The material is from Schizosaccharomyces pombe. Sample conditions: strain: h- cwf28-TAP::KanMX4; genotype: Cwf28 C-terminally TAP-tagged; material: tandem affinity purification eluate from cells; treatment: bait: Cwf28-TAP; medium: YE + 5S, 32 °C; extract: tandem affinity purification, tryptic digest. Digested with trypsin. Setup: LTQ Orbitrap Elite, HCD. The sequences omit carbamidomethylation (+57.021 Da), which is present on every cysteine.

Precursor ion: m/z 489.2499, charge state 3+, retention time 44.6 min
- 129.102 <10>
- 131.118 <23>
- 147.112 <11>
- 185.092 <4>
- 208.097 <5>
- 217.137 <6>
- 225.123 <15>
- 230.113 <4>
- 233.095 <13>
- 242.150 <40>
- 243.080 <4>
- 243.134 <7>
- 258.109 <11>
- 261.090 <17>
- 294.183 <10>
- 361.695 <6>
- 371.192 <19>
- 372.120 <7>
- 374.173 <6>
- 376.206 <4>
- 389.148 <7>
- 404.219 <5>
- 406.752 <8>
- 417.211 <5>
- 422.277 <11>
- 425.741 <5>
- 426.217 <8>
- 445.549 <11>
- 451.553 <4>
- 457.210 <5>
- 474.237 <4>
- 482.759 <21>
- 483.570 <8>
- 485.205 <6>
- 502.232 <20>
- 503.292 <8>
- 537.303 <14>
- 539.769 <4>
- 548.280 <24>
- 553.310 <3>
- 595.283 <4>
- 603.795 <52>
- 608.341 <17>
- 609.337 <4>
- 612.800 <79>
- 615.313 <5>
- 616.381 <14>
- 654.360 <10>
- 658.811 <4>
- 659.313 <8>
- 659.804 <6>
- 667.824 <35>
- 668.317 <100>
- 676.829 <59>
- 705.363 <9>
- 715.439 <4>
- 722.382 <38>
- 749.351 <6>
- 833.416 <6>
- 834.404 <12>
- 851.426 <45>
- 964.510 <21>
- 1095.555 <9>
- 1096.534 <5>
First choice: IQEMIENADKFK
Probability: 0.99
Monoisotopic mass: 1464.7283 Da | Mass error: -0.3 ppm | Protein match: Ribosome-associated molecular chaperone sks2 (sks2, Q10284) | Measured neutral mass: 1464.728 Da | Order not shown by the fragments: none
Interpreted peaks: y11-NH3²⁺ at 668.317 | y10²⁺ at 612.800 | y11²⁺ at 676.829 | y10-H2O²⁺ at 603.795 | y7 at 851.426 | b2 at 242.150 | y6 at 722.382 | y11-H2O²⁺ at 667.824 | y9²⁺ at 548.280 | y8 at 964.510 | y8²⁺ at 482.759 | b4 at 502.232 | b3 at 371.192 | y5 at 608.341 | int EM at 261.090 | b2-NH3 at 225.123 | y4 at 537.303 | int EM-CO at 233.095 | y7-NH3 at 834.404 | y3 at 422.277 | y1 at 147.112 | int QE at 258.109 | y2 at 294.183 | y1-H2O at 129.102 | y9 at 1095.555 | y6-NH3 at 705.363 | y7²⁺ at 426.217 | parent-NH3³⁺ at 483.570 | int QEM at 389.148 | int IE at 243.134 | b4-NH3 at 485.205 | y7-H2O at 833.416 | y6²⁺ at 361.695 | int EMI at 374.173 | b5 at 615.313 | y7-H2O²⁺ at 417.211 | a4 at 474.237 | int QE-CO at 230.113 | y11³⁺ at 451.553 | y9-NH3²⁺ at 539.769 | int EM-H2O at 243.080
Likely co-fragmented peptide: GRLPETPVIVQTR, 3+, precursor 489.29. Ions: y4 at 503.292 | b5 at 553.310 | y5 at 616.381 | b6 at 654.360